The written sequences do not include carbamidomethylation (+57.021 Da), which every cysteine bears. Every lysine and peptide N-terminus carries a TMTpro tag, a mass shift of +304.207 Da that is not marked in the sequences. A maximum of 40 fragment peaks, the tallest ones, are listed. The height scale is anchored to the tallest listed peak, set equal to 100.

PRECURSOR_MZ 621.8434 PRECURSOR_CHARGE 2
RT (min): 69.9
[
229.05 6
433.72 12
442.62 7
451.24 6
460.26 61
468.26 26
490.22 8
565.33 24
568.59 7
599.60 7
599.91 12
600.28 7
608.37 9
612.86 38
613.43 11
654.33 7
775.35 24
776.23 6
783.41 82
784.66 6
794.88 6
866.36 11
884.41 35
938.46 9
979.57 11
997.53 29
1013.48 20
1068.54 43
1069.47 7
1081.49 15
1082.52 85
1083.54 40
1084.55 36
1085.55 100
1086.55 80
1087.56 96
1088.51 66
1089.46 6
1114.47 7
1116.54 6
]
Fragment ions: 460.26 = y4, 775.35 = y6, 468.26 = b1, 654.33 = b2, 783.41 = b3, 884.41 = b4, 997.53 = b5, 1068.54 = b6, 229.05 = y2-NH3, 866.36 = b4-H2O, 979.57 = b5-H2O, 612.86 = parent-H2O 2+, 776.23 = y6 iso1, 1069.47 = b6 iso1
Top hit: YWETIAR
P(correct): 0.99
PTMs: only the fixed ones
Chemical formula: C52[13C]7H88N12[15N]2O15
Precursor error: -0.5 ppm
Share of listed intensity explained: 36%
Bond coverage: 6 of 6
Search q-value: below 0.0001
Protein: Release factor glutamine methyltransferase (prmC, A0A291QG45)
Location: 66-72
Taxon: Streptomyces formicae

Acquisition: The sample was obtained from Streptomyces formicae. Experimental condition: material: whole-cell biomass; medium: SFM agar; time: 5 days growth. Proteins were digested with trypsin. MS2 spectra: CID, acquired on Orbitrap Eclipse. Low-resolution MS/MS; allow 0.5 m/z on fragment masses.